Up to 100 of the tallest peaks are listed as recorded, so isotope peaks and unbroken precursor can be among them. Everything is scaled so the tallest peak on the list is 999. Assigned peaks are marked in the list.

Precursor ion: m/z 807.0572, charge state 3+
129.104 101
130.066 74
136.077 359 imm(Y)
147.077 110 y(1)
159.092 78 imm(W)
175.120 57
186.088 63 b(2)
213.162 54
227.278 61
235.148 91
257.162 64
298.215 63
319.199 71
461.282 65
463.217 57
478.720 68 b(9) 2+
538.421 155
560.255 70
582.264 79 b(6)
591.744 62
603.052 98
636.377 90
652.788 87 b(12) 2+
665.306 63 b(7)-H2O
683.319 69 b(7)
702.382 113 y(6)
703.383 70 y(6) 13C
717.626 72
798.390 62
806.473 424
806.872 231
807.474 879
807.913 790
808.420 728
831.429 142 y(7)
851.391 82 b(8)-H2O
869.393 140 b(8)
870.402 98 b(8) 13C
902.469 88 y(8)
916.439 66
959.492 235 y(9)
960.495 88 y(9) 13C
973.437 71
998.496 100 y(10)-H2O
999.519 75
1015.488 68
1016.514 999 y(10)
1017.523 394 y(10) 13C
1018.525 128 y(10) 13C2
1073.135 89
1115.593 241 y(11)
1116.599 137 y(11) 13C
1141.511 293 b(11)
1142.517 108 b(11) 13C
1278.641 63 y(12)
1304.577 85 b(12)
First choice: NAHSATTWSGQYVGGAEARINTQ, probability 99%
Mods: none | Formula: C102H155N33O36 | Calculated mass: 2418.1312 Da | Error: +7.7 ppm | Share of listed intensity explained: 49% | Cleavages seen: 13 of 22 | Protein match: Streptavidin (P22629) | Position in protein: 109-131 | Specificity: one end was not made by the enzyme | Order not shown by the fragments: N1-A2, H3-T6, G10-Q11, A18-T22

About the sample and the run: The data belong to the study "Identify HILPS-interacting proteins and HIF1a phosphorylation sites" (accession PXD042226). The biological material was derived from Homo sapiens. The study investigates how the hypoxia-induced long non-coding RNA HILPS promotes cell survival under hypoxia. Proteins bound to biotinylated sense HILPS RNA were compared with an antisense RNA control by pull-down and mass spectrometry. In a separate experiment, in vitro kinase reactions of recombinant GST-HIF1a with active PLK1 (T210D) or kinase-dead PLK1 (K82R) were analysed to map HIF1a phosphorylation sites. enzyme=trypsin. Fragmentation: HCD; instrument: Q Exactive.